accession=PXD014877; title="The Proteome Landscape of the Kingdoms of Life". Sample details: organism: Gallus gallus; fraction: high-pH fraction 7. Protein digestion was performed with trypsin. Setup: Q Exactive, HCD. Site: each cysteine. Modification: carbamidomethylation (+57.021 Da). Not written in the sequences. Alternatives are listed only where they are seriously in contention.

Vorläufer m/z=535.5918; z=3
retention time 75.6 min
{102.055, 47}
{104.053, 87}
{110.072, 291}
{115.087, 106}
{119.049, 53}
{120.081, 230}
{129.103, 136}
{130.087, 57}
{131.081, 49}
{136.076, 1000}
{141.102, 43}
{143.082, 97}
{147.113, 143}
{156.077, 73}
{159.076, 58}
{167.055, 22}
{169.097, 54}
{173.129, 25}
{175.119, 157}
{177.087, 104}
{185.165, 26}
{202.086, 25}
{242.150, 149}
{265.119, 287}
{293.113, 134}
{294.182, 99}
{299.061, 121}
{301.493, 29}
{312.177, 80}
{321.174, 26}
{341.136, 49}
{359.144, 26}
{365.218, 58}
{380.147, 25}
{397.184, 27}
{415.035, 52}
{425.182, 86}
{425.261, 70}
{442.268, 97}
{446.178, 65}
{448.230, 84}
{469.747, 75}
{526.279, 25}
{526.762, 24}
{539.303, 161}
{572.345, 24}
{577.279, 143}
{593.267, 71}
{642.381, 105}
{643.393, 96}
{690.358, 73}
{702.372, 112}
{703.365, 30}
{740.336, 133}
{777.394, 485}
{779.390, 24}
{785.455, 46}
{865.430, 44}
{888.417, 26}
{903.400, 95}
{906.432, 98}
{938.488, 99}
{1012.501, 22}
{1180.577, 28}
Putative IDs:
1. SAEHPAFYYNIHR: 99%
Calculated monoisotopic mass: 1603.7532 Da
Protein's organism: Gallus gallus
Peptide ends: one end was not made by the enzyme
Peak labels: immonium E = 102.055; immonium H = 110.072; immonium F = 120.081; a2 = 131.081; immonium Y = 136.076; PA-CO internal = 141.102; b2 = 159.076; PA internal = 169.097; y1 = 175.119; y2 = 312.177; a4 = 397.184; b4 = 425.182; y3 = 425.261; y4 = 539.303; b6 = 593.267; y5 = 702.372; b7 = 740.336; y6 = 865.430; b8 = 903.400; y7 = 1012.501; y9 = 1180.577